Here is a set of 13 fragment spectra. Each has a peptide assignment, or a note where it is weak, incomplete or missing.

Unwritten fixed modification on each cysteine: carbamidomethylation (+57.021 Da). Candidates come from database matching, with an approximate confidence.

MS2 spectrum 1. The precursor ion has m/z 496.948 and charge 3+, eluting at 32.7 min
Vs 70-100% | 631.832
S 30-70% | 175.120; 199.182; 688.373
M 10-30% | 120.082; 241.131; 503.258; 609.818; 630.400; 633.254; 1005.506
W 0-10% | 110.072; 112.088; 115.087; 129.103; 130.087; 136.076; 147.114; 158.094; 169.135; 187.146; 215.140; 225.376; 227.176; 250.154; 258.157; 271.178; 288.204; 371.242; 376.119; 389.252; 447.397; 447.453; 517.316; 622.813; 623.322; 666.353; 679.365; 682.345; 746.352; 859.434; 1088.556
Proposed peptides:
#1 IITRP[Oxidation]M[Oxidation]DLQTLR	75%
#2 other	25%
Matched peaks: 112.088 [immonium R-NH3], 158.094 [y1-NH3], 175.120 [y1], 187.146 [internal IT-CO], 199.182 [a2], 215.140 [internal IT], 227.176 [b2], 250.154 [y4-H2O++], 258.157 [internal TR], 271.178 [y2-NH3], 288.204 [y2], 371.242 [y3-H2O], 376.119 [internal P[Oxidation]M[Oxidation]D], 389.252 [y3], 503.258 [y8++], 517.316 [y4], 623.322 [y10-NH3++], 630.400 [y5], 631.832 [y10++], 679.365 [y11-H2O++], 688.373 [y11++], 859.434 [b7], 1005.506 [y8]

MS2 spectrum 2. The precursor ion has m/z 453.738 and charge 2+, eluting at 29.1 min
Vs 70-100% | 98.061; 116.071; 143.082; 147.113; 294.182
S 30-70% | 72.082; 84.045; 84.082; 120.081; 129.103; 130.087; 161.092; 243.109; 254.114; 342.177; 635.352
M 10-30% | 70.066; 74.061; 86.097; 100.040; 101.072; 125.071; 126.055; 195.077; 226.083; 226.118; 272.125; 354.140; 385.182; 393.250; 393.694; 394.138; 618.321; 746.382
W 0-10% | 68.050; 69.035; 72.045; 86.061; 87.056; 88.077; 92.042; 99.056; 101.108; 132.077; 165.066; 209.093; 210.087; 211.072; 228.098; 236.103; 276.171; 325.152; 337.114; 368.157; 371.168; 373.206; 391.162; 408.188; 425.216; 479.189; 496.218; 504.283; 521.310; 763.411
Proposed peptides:
#1 [Acetyl]-TQNQVFK	90%
Molecular formula: C40H63N11O13
Explained intensity: 57%
Organism: Homo sapiens
Matched peaks: 72.082 [immonium V], 74.061 [immonium T], 84.045 [immonium Q-NH3], 84.082 [immonium K-NH3], 87.056 [immonium N], 101.072 [immonium Q], 101.108 [immonium K], 116.071 [a1], 120.081 [immonium F], 129.103 [y1-H2O], 130.087 [y1-NH3], 147.113 [y1], 254.114 [b2-H2O], 272.125 [b2], 276.171 [y2-H2O], 294.182 [y2], 342.177 [internal NQV], 368.157 [b3-H2O], 371.168 [internal QNQ], 393.250 [y3], 496.218 [b4-H2O], 504.283 [y4-NH3], 521.310 [y4], 618.321 [y5-NH3], 635.352 [y5], 746.382 [y6-NH3], 763.411 [y6]

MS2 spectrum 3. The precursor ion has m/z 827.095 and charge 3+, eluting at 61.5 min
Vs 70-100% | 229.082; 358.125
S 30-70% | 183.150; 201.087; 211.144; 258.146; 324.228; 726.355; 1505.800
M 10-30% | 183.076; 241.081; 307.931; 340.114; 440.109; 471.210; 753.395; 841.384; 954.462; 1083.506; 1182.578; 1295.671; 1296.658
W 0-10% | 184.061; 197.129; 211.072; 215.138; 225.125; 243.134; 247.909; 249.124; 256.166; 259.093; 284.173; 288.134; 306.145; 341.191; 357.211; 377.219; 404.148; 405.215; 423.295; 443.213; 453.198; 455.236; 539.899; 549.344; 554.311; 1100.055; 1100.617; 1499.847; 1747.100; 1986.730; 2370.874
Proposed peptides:
#1 [Acetyl]-GEELFTGVVPILVELDGDVNGHK	85%
#2 other	15%
Molecular formula: C111H175N27O37
Explained intensity: 84%
Organism: Aequorea victoria
Matched peaks: 183.150 [internal PI-CO], 197.129 [internal VP], 201.087 [a2], 211.072 [b2-H2O], 211.144 [internal PI], 215.138 [internal EL-CO], 225.125 [internal EL-H2O], 229.082 [b2], 241.081 [internal EE-H2O], 243.134 [internal EL], 249.124 [internal FT], 256.166 [internal GVV], 258.146 [internal TGV], 259.093 [internal EE], 284.173 [y2], 288.134 [internal FTG-H2O], 306.145 [internal FTG], 324.228 [internal PIL], 340.114 [b3-H2O], 341.191 [y3], 357.211 [internal TGVV], 358.125 [b3], 405.215 [internal FTGV], 423.295 [internal VPIL], 443.213 [a4], 453.198 [b4-H2O], 455.236 [y4], 471.210 [b4], 554.311 [y5], 726.355 [y7], 753.395 [y14++], 841.384 [y8], 954.462 [y9], 1083.506 [y10], 1182.578 [y11], 1295.671 [y12], 1505.800 [y14]

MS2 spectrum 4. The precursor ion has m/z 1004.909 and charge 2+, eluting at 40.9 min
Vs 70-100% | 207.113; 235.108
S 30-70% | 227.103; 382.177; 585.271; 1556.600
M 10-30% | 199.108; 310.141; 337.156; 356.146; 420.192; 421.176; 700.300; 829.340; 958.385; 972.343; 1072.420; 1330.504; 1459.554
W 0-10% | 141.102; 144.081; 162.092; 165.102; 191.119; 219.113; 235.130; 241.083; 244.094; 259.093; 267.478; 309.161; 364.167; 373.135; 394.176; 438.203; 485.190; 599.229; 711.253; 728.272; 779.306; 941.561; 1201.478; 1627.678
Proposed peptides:
#1 SFFAPEEENEEDFQM[Dioxidation]K	90%
Molecular formula: C87H121N19O34S
Explained intensity: 88%
Matched peaks: 191.119 [internal FA-CO], 199.108 [internal PE-CO], 207.113 [a2], 219.113 [internal FA], 227.103 [internal PE], 235.108 [b2], 241.083 [internal EE-H2O], 244.094 [internal EN], 259.093 [internal EE], 310.141 [y2], 356.146 [internal PEE], 364.167 [b3-H2O], 373.135 [internal EEN], 382.177 [b3], 420.192 [y3-H2O], 421.176 [y3-NH3], 438.203 [y3], 485.190 [internal PEEE], 585.271 [y4], 599.229 [internal PEEEN], 700.300 [y5], 728.272 [internal PEEENE], 829.340 [y6], 958.385 [y7], 1072.420 [y8], 1201.478 [y9], 1330.504 [y10], 1459.554 [y11], 1556.600 [y12]

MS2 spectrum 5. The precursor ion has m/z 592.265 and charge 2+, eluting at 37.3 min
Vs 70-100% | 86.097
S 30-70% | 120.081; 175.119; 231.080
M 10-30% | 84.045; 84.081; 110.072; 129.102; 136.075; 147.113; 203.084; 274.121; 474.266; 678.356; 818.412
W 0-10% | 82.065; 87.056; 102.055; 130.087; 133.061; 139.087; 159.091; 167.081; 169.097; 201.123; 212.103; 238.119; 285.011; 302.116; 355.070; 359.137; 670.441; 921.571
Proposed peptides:
#1 [Acetyl]-MGAGM[Oxidation]GFGLER	90%
Molecular formula: C49H78N14O16S2
Explained intensity: 65%
Organism: Homo sapiens
Matched peaks: 84.045 [immonium E-H2O], 86.097 [immonium L/I], 102.055 [immonium E], 120.081 [immonium F], 175.119 [y1], 203.084 [a2], 231.080 [b2], 274.121 [a3], 302.116 [b3], 359.137 [b4], 474.266 [y4], 678.356 [y6], 818.412 [y8-CH4SO]

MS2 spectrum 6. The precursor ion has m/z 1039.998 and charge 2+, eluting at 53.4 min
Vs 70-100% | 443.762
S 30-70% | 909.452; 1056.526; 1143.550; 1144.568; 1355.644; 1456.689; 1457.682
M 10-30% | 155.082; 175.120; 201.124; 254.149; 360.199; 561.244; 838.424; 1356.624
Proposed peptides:
#1 LSASSLTM[Oxidation]ESFAFLW[Dioxidation]AGGR	40%
#2 other	60%
Matched peaks: 175.120 [y1], 201.124 [b2], 254.149 [b3-H2O], 360.199 [y4], 561.244 [y5-NH3], 838.424 [y7], 909.452 [y8], 1056.526 [y9], 1143.550 [y10], 1355.644 [y12-CH4SO], 1456.689 [y13-CH4SO], 1457.682 [y13-CH4SO isotope]

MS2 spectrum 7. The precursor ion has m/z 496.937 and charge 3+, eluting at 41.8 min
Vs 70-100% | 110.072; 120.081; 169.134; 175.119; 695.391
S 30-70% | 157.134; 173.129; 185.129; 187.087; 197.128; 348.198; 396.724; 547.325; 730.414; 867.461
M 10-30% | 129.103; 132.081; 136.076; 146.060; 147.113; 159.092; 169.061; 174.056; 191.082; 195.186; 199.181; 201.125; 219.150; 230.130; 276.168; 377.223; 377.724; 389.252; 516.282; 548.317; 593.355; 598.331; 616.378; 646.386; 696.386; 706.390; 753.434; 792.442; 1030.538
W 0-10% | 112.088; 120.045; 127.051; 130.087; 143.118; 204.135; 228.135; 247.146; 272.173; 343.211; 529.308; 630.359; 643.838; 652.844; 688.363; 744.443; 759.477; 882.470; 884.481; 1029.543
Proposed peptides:
#1 LAASAAHHHHLAPR	99%
Molecular formula: C65H101N25O16
Explained intensity: 24%
Organism: Homo sapiens
Matched peaks: 110.072 [immonium H], 112.088 [immonium R-NH3], 157.134 [a2], 175.119 [y1], 185.129 [b2], 272.173 [y2], 343.211 [y3], 593.355 [y5], 643.838 [y12-H2O++], 652.844 [y12++], 688.363 [y13++], 730.414 [y6]

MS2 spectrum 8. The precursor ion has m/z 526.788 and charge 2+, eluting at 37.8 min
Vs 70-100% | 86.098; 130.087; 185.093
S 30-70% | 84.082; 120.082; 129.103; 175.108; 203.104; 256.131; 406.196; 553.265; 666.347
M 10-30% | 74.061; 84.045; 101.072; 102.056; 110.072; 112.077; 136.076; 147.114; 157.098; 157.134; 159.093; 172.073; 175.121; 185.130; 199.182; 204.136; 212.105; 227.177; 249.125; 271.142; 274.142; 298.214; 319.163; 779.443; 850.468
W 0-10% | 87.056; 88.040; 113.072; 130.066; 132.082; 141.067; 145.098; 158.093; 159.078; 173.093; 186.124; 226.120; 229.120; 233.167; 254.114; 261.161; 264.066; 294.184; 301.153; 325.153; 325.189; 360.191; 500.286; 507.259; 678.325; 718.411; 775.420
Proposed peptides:
#1 TTALIFSS[Formyl]GK	90%
Molecular formula: C47H77N11O16
Explained intensity: 74%
Matched peaks: 74.061 [a1], 84.082 [immonium K-NH3], 86.098 [immonium L/I], 120.082 [immonium F], 129.103 [y1-H2O], 130.087 [y1-NH3], 145.098 [internal TA-CO], 147.114 [y1], 157.134 [internal AL-CO], 173.093 [internal TA], 175.108 [a2], 185.093 [b2-H2O], 185.130 [internal AL], 186.124 [y2-H2O], 199.182 [internal LI-CO], 203.104 [b2], 204.136 [y2], 227.177 [internal LI], 233.167 [internal IF-CO], 256.131 [b3-H2O], 261.161 [internal IF], 274.142 [b3], 298.214 [internal ALI], 301.153 [y3-H2O], 319.163 [y3], 406.196 [y4], 553.265 [y5], 666.347 [y6], 850.468 [y8]

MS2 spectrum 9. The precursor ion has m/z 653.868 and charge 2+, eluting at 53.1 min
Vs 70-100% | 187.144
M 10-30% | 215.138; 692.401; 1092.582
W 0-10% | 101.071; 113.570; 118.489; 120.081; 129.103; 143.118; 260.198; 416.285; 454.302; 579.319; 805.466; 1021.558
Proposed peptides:
#1 TLATDILM[Dioxidation]GVLK	90%
Molecular formula: C57H103N13O19S
Explained intensity: 85%
Organism: Homo sapiens
Matched peaks: 129.103 [y1-H2O], 187.144 [a2], 215.138 [b2], 260.198 [y2], 416.285 [y4], 579.319 [y5], 692.401 [y6], 1021.558 [y9], 1092.582 [y10]

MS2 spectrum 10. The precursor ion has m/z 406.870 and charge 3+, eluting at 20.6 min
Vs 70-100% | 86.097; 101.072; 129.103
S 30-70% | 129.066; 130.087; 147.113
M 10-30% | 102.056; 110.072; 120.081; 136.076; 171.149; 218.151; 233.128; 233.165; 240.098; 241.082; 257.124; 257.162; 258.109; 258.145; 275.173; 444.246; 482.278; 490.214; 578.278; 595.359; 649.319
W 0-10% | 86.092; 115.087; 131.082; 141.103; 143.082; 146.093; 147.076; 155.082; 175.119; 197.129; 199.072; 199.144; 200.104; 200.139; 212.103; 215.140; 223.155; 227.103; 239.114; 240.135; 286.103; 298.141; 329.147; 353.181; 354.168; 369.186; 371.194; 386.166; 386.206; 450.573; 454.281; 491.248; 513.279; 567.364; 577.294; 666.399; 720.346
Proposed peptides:
#1 GAQELAASSQ[Deamidated]QK	98%
Molecular formula: C49H83N15O21
Explained intensity: 65%
Organism: Homo sapiens
Matched peaks: 86.097 [immonium L/I], 101.072 [a2], 102.056 [immonium E], 115.087 [internal AA-CO], 129.066 [b2], 129.103 [y1-H2O], 130.087 [y1-NH3], 143.082 [internal AA], 147.113 [y1], 200.104 [internal AQ], 239.114 [b3-H2O], 240.098 [b3-NH3], 257.124 [b3], 257.162 [y2-H2O], 258.109 [internal QE], 258.145 [y2-NH3], 275.173 [y2], 329.147 [internal AQE], 353.181 [internal QEL-H2O], 371.194 [internal QEL], 386.166 [b4], 386.206 [y3-H2O], 491.248 [y4], 578.278 [y5], 649.319 [y6], 720.346 [y7]

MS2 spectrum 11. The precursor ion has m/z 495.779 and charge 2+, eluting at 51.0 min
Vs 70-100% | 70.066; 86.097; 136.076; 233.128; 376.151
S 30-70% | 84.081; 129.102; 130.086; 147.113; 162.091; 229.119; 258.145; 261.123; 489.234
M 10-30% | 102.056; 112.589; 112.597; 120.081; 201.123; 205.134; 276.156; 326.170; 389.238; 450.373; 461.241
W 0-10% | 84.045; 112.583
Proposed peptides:
#1 [Delta:H(2)C(2)]-YADLLLEK	90%
Explained intensity: 81%
Organism: Homo sapiens
Matched peaks: 84.045 [immonium E-H2O], 84.081 [immonium K-NH3], 86.097 [immonium L/I], 102.056 [immonium E], 129.102 [y1-H2O], 130.086 [y1-NH3], 136.076 [immonium Y], 147.113 [y1], 162.091 [a1], 201.123 [internal DL-CO], 229.119 [internal DL], 233.128 [a2], 258.145 [y2-H2O], 261.123 [b2], 276.156 [y2], 376.151 [b3], 389.238 [y3], 461.241 [a4], 489.234 [b4]

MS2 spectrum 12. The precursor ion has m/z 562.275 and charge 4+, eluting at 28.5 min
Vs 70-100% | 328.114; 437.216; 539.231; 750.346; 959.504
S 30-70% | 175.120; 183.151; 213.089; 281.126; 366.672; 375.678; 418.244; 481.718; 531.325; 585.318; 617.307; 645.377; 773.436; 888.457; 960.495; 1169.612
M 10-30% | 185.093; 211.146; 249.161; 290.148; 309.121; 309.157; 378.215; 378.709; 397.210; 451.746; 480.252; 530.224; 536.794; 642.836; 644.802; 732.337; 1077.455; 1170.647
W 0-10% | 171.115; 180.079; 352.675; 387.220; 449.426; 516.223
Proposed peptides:
#1 [Acetyl]-HEKPTDPDDPLADQNIKDR	90%
Molecular formula: C94H148N28O36
Explained intensity: 92%
Organism: Homo sapiens
Matched peaks: 175.120 [y1], 180.079 [b1], 183.151 [internal PL-CO], 185.093 [internal DP-CO], 211.146 [internal PL], 213.089 [internal DP], 281.126 [a2], 290.148 [y2], 309.121 [b2], 309.157 [b5-H2O++], 328.114 [internal DPD], 366.672 [b6-H2O++], 375.678 [b6++], 378.215 [y6-H2O++], 378.709 [y6-NH3++], 387.220 [y6++], 397.210 [internal DPLA], 418.244 [y3], 437.216 [b3], 480.252 [y8++], 481.718 [b8++], 530.224 [b9-H2O++], 531.325 [y4], 536.794 [y9++], 539.231 [b9++], 585.318 [y10++], 617.307 [b5-H2O], 642.836 [y11++], 645.377 [y5], 732.337 [b6-H2O], 750.346 [b6], 773.436 [y6], 888.457 [y7], 959.504 [y8], 960.495 [y17-H2O++], 1077.455 [b9]

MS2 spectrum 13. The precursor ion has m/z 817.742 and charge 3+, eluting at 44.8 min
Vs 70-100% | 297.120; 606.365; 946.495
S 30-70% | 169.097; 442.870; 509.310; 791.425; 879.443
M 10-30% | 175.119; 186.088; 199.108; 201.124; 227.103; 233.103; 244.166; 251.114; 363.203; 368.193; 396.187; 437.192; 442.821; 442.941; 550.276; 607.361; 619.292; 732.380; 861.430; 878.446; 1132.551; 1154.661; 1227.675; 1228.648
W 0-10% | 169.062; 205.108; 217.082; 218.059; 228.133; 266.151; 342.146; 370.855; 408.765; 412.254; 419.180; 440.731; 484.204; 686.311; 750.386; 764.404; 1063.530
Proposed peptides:
#1 [Acetyl]-AHWLSIEGCQPAIPENPPPAPK	85%
#2 other	15%
Molecular formula: C111H167N29O32S
Explained intensity: 52%
Organism: Homo sapiens
Matched peaks: 169.097 [internal PA], 199.108 [internal PE-CO], 201.124 [internal LS], 218.059 [internal GC], 227.103 [internal PE], 233.103 [b2-H2O], 244.166 [y2], 251.114 [b2], 266.151 [internal PPA], 363.203 [internal PPPA], 412.254 [y4], 419.180 [b3-H2O], 437.192 [b3], 509.310 [y5], 550.276 [b4], 606.365 [y6], 619.292 [b5-H2O], 732.380 [b6-H2O], 750.386 [b6], 861.430 [b7-H2O], 879.443 [b7], 946.495 [y9], 1227.675 [y12]

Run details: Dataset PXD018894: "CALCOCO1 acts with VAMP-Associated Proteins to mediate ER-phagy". The sample analysed here came from Homo sapiens. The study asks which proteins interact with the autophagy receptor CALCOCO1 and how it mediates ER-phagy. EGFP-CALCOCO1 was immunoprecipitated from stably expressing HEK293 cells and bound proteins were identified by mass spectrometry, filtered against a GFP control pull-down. Experimental condition: strain: Flp-In T-REx HEK293; material: cell lysate; genotype: stable expression of EGFP-CALCOCO1; treatment: bait: EGFP-CALCOCO1; extract: GFP immunoprecipitate. Peptides were produced with trypsin as the protease. Fragmentation by HCD; spectra measured on Q Exactive.